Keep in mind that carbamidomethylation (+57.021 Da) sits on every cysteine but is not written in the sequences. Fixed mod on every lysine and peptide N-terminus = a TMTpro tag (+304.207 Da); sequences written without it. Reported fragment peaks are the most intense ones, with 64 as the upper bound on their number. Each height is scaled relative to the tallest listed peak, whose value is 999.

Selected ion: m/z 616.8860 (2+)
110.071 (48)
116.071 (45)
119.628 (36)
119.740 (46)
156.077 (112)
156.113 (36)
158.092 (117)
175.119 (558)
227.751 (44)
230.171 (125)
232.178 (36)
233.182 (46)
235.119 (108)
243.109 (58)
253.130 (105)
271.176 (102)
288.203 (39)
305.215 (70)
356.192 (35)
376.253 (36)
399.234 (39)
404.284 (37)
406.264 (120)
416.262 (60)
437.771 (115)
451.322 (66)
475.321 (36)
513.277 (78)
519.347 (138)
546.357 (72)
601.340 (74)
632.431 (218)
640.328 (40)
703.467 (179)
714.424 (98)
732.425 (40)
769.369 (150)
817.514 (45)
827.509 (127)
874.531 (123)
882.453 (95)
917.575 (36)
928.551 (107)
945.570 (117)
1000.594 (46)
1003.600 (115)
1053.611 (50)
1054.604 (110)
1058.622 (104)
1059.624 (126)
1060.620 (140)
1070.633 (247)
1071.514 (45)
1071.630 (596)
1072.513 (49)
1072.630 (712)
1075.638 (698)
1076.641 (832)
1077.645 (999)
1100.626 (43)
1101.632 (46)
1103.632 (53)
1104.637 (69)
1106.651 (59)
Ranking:
* TILANGALR, probability 99%
Mods: only the fixed ones; Molecular formula: C48[13C]7H98N14[15N]2O15; Theoretical neutral mass: 1231.7573 Da; Explained intensity: 28%; Source protein: Translation initiation factor eIF2B subunit beta (EIF2B2, P49770); Organism: Homo sapiens; Order not fixed by the main ion series: none
Peak labels:
110.071 (48) <unknown>
116.071 (45) <unknown>
119.628 (36) <unknown>
119.740 (46) <unknown>
156.077 (112) <unknown>
156.113 (36) <unknown>
158.092 (117) <y1-NH3>
175.119 (558) <y1>
227.751 (44) <unknown>
230.171 (125) <unknown>
232.178 (36) <unknown>
233.182 (46) <unknown>
235.119 (108) <unknown>
243.109 (58) <int ANG>
253.130 (105) <unknown>
271.176 (102) <y2-NH3>
288.203 (39) <y2>
305.215 (70) <intact tag>
356.192 (35) <int LANG>
376.253 (36) <unknown>
399.234 (39) <y4-NH3>
404.284 (37) <unknown>
406.264 (120) <b1>
416.262 (60) <y4>
437.771 (115) <unknown>
451.322 (66) <unknown>
475.321 (36) <unknown>
513.277 (78) <y5-NH3>
519.347 (138) <b2>
546.357 (72) <unknown>
601.340 (74) <y6>
632.431 (218) <b3>
640.328 (40) <unknown>
703.467 (179) <b4>
714.424 (98) <y7>
732.425 (40) <unknown>
769.369 (150) <unknown>
817.514 (45) <b5>
827.509 (127) <y8>
874.531 (123) <b6>
882.453 (95) <unknown>
917.575 (36) <a7>
928.551 (107) <b7-NH3>
945.570 (117) <b7>
1000.594 (46) <unknown>
1003.600 (115) <unknown>
1053.611 (50) <unknown>
1054.604 (110) <unknown>
1058.622 (104) <unknown>
1059.624 (126) <unknown>
1060.620 (140) <unknown>
1070.633 (247) <unknown>
1071.514 (45) <unknown>
1071.630 (596) <unknown>
1072.513 (49) <unknown>
1072.630 (712) <unknown>
1075.638 (698) <unknown>
1076.641 (832) <unknown>
1077.645 (999) <unknown>
1100.626 (43) <unknown>
1101.632 (46) <unknown>
1103.632 (53) <unknown>
1104.637 (69) <unknown>
1106.651 (59) <unknown>

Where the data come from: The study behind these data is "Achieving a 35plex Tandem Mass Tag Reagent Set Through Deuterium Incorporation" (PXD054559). The specimen is from Homo sapiens. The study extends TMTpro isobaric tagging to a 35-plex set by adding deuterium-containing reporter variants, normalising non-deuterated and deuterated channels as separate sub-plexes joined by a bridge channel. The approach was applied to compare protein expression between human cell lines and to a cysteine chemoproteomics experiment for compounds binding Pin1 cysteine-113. Recorded for this sample: material: cells. Cleaved with trypsin. Peptide fragmentation: HCD.